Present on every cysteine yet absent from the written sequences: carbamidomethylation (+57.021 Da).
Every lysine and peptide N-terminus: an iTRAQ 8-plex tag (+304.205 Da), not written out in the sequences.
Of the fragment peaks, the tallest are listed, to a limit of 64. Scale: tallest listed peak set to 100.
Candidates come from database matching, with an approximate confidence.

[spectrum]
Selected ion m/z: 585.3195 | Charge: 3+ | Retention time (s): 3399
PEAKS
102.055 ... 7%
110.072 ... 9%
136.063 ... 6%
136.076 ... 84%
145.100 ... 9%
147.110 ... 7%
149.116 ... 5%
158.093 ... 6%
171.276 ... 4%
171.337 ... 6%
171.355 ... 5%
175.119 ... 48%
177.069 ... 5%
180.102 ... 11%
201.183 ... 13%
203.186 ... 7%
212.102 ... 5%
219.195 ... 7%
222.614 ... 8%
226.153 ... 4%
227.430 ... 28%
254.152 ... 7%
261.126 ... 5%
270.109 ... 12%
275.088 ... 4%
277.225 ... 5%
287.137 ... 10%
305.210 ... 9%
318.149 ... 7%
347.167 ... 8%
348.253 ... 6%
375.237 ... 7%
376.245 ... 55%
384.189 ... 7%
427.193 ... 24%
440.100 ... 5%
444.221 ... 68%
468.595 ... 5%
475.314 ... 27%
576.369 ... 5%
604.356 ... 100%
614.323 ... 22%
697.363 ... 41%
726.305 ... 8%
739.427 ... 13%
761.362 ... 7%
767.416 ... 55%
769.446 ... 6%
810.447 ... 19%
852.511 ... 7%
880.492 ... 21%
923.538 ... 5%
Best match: AVEYLLM[Oxidation]GIPGDR - firm, 99%
PTMs: oxidation on M7; Elemental formula: C71[13C]7H128N19[15N]O23S; Calculated monoisotopic mass: 1752.9387 Da; Mass error: -1.2 ppm; Intensity explained: 77%; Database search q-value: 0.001; Neutral mass: 1752.937 Da
Labelled peaks: 102.055: imm E, 136.076: imm Y, 158.093: y1-NH3+, 175.119: y1+, 222.614: y4++, 261.126: LM[Oxidation] internal, 270.109: PGD internal, 305.210: whole tag, 318.149: LM[Oxidation]G internal, 347.167: y3+, 348.253: a1+, 376.245: b1+, 427.193: y4-NH3+, 444.221: y4+, 475.314: b2+, 576.369: a3+, 604.356: b3+, 614.323: y6+, 697.363: y7-CH4SO+, 739.427: a4+, 761.362: y7+, 767.416: b4+, 810.447: y8-CH4SO+, 852.511: a5+, 880.492: b5+

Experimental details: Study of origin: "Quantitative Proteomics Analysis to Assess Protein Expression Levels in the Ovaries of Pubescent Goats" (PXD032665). The sample comes from Capra hircus. The sample: strain: Anhui white goat; material: ovary; itraq mix: prepubertal and pubertal ovaries. The digestion used trypsin. Instrument for these spectra: Q Exactive HF.